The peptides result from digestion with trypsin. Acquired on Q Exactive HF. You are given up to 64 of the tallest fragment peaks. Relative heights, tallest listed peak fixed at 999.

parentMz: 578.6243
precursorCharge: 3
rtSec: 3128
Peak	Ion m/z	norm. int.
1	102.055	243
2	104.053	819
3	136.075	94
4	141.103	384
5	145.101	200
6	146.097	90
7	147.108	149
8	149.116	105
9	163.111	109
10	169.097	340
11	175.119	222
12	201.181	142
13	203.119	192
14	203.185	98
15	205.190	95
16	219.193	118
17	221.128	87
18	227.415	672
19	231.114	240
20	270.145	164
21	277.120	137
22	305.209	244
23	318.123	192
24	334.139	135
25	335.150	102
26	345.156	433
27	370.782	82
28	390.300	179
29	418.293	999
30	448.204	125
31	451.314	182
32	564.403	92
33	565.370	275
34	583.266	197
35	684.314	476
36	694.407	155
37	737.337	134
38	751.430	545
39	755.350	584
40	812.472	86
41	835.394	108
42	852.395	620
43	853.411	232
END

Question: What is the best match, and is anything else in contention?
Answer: [+304.2054]-IFEGMPATFTC[+57.0215]R
Confidence: almost certain, 99%
Alternatives: none in contention

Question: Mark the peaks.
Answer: 102.055 (imm E), 104.053 (imm M), 141.103 (int(PA-CO)), 169.097 (int(PA)), 175.119 (y1), 270.145 (int(PAT)), 277.120 (int(FE)), 318.123 (y2-NH3), 334.139 (int(FEG)), 335.150 (y2), 390.300 (a1), 418.293 (b1), 565.370 (b2), 583.266 (y4), 684.314 (y5), 694.407 (b3), 737.337 (y6-H2O), 751.430 (b4), 755.350 (y6)